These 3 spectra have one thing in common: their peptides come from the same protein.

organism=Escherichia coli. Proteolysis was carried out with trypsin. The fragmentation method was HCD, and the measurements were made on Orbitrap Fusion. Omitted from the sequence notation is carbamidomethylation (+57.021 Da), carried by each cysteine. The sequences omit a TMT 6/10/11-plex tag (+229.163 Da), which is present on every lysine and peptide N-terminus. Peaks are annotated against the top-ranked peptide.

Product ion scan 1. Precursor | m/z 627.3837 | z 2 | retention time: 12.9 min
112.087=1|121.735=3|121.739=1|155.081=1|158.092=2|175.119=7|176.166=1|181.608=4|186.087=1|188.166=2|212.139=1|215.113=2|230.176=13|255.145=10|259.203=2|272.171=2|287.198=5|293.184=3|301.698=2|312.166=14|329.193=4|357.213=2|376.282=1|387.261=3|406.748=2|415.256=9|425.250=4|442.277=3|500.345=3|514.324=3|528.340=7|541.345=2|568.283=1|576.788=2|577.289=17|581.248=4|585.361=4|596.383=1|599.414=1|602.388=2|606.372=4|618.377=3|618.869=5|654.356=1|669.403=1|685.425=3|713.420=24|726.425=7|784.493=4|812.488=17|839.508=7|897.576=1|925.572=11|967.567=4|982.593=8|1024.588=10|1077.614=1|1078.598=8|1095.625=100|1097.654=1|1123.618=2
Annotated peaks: b5 = 713.420, b6 = 812.488, y3-NH3 = 312.166, b7 = 925.572, y2-NH3 = 255.145, b8 = 982.593, y7 = 726.425, y8 = 839.508, y1 = 175.119, parent-NH3²⁺ = 618.869, y4-NH3 = 425.250, y3 = 329.193, y9 = 967.567, parent-H2O²⁺ = 618.377, y4 = 442.277, y2 = 272.171, y1-NH3 = 158.092, y5 = 541.345, int. GQ = 186.087, a7 = 897.576, int. GP = 155.081, y6 = 669.403, R-NH3 immonium = 112.087
Plausible peptides:
1. GQLGQVLGPR - near certain, 99%

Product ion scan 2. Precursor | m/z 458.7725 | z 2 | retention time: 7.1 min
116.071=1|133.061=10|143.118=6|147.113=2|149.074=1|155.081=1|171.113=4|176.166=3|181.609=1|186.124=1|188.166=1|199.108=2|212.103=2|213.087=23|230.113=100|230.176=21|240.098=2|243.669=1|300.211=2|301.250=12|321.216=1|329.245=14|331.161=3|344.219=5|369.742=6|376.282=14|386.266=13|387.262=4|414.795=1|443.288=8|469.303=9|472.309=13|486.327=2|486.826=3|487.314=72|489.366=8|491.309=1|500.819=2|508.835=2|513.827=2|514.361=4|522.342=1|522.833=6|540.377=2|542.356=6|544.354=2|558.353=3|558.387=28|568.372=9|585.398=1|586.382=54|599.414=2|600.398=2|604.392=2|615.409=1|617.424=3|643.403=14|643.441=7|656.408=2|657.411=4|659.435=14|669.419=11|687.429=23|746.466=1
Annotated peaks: y2 = 230.113, b3 = 487.314, b4 = 586.382, a4 = 558.387, y2-NH3 = 213.087, b5 = 687.429, b1 = 329.245, a5 = 659.435, b2 = 386.266, a1 = 301.250, b5-H2O = 669.419, y1 = 133.061, b4-H2O = 568.372, b3-H2O = 469.303, int. TP-CO = 171.113, y3 = 331.161, int. TP = 199.108, y2-H2O = 212.103
Plausible peptides:
1. VGTVTPN - near certain, 99%

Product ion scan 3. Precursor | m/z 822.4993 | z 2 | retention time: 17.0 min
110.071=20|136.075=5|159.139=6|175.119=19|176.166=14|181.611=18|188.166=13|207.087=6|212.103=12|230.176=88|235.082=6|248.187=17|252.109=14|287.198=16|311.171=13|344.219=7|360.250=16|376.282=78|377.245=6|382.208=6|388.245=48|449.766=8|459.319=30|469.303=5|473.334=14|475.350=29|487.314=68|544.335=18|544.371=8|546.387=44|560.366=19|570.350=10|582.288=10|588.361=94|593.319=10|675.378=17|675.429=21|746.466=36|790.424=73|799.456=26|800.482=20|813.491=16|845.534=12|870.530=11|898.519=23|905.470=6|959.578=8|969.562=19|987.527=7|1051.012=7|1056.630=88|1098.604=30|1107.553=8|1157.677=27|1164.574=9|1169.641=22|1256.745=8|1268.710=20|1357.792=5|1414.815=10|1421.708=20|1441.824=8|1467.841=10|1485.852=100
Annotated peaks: b4 = 588.361, y8 = 1056.630, y1 = 376.282, b3 = 487.314, b2 = 388.245, y3 = 546.387, y5 = 746.466, b9 = 1098.604, a3 = 459.319, y2 = 475.350, y9 = 1157.677, b6 = 799.456, b7 = 898.519, b10 = 1169.641, y4 = 675.429, b11 = 1268.710, b8 = 969.562, a4 = 560.366, a2 = 360.250, parent-H2O²⁺ = 813.491, b1 = 287.198, int. PNV = 311.171, y6 = 845.534, int. PN = 212.103, a7 = 870.530, b4-H2O = 570.350, int. PNVAEA = 582.288, y10 = 1256.745, y7 = 959.578, int. PNVA = 382.208, b3-H2O = 469.303, y11 = 1357.792
Plausible peptides:
1. GTVTPNVAEAVK - near certain, 99%

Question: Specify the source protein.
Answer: Large ribosomal subunit protein uL1 (rplA, P0A7L2).

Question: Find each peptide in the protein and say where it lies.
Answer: GQLGQVLGPR (125-134), VGTVTPN (142-148), GTVTPNVAEAVK (143-154).

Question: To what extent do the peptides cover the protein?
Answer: 23 of 234 residues, which is 10%.